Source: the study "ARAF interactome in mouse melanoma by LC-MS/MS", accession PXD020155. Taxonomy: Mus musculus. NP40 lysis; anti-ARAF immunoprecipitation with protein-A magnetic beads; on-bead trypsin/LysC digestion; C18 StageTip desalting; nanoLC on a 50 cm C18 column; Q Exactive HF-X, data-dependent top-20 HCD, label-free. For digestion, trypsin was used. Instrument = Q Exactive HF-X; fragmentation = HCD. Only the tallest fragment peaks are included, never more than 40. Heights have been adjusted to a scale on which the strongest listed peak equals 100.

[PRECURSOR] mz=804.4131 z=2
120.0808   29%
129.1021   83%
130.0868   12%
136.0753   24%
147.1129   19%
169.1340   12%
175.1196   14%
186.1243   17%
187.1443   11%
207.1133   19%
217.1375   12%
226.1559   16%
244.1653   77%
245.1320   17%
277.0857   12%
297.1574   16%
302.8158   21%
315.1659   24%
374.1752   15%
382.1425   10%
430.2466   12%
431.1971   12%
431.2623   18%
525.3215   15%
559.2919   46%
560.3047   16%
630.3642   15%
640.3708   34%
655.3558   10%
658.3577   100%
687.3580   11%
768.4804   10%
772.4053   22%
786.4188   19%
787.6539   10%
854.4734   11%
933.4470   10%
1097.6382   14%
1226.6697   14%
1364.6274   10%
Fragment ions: y1 +K at 147.1129 | y2 +P at 244.1653 | y3 +W at 430.2466 | y5 +PL at 640.3708 | y6 +K at 768.4804 | y9 +TEV at 1097.6382 | y10 +E at 1226.6697 | y11++ +M(ox) at 687.3580 | b3 +SFM(ox) at 382.1425 | y1-H2O at 129.1021 | y1-NH3 at 130.0868 | y2-H2O at 226.1559 | y4-H2O at 525.3215 | y11-CH4SO++ at 655.3558 | a2 at 207.1133 | precursor-CH4SO++ at 772.4053 | immonium F at 120.0808
Best candidate: SFM(ox)ETEVKPLWPK
How sure: near certain, 99%
Modifications: oxidation on M3 | Formula: C75H114N16O21S | Error: +3.2 ppm | Bond coverage: 8 of 12 | Protein match: Ubinuclein-2 (Ubn2, Q80WC1) | Residues: 626-638 | Species: Mus musculus | Neutral mass: 1606.812 Da